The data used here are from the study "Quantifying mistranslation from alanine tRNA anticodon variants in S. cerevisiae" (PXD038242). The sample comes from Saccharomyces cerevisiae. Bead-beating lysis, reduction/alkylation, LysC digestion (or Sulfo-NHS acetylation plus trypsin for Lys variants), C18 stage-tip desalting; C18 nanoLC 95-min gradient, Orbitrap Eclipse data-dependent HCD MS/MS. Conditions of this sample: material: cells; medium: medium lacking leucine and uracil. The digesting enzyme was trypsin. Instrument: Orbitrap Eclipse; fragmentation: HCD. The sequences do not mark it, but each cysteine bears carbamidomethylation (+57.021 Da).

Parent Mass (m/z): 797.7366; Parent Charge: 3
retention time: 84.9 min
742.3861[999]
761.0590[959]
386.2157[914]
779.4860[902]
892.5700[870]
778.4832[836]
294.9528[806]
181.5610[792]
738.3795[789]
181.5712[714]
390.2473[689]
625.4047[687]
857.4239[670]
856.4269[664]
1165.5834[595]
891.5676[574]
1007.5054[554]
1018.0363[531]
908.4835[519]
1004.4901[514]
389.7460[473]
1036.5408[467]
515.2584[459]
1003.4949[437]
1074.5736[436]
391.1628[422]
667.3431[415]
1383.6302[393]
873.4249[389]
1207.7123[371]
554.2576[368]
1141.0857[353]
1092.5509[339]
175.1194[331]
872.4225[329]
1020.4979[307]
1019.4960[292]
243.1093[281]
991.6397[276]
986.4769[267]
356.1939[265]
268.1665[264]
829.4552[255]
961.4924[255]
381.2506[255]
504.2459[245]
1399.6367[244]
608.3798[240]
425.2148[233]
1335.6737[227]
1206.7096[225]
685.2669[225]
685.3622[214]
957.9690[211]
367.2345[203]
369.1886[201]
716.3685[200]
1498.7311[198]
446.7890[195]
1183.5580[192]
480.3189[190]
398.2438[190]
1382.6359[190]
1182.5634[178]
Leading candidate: FDQLFLEYK[+42.0106]EQK[+42.0106]ALESYR
Conf.: 0.90
Alternative assignments: none
Mods: acetylation on K9 and acetylation on K12
Calculated monoisotopic mass: 2390.1794 Da
Mass error: +3.6 ppm
Bonds covered: 10 of 17
Protein: SAGA complex subunit SPT7 (SPT7, P35177)
Taxon: Saccharomyces cerevisiae
Neutral mass: 2390.188 Da
Residues whose order the peaks leave open: F1-Q3, F5-K9, S16-Y17
Fragment assignments:
742.3861[999] <none>
761.0590[959] <none>
386.2157[914] <none>
779.4860[902] <none>
892.5700[870] <none>
778.4832[836] <none>
294.9528[806] <none>
181.5610[792] <none>
738.3795[789] <y6+>
181.5712[714] <none>
390.2473[689] <none>
625.4047[687] <none>
857.4239[670] <none>
856.4269[664] <none>
1165.5834[595] <y9+>
891.5676[574] <none>
1007.5054[554] <none>
1018.0363[531] <none>
908.4835[519] <y7+>
1004.4901[514] <none>
389.7460[473] <none>
1036.5408[467] <y8+>
515.2584[459] <none>
1003.4949[437] <none>
1074.5736[436] <none>
391.1628[422] <b3+>
667.3431[415] <y5+>
1383.6302[393] <none>
873.4249[389] <none>
1207.7123[371] <none>
554.2576[368] <y4+>
1141.0857[353] <none>
1092.5509[339] <none>
175.1194[331] <y1+>
872.4225[329] <none>
1020.4979[307] <none>
1019.4960[292] <none>
243.1093[281] <none>
991.6397[276] <none>
986.4769[267] <none>
356.1939[265] <none>
268.1665[264] <none>
829.4552[255] <none>
961.4924[255] <none>
381.2506[255] <none>
504.2459[245] <b4+>
1399.6367[244] <none>
608.3798[240] <none>
425.2148[233] <y3+>
1335.6737[227] <none>
1206.7096[225] <none>
685.2669[225] <none>
685.3622[214] <none>
957.9690[211] <none>
367.2345[203] <none>
369.1886[201] <none>
716.3685[200] <none>
1498.7311[198] <none>
446.7890[195] <none>
1183.5580[192] <none>
480.3189[190] <none>
398.2438[190] <none>
1382.6359[190] <none>
1182.5634[178] <none>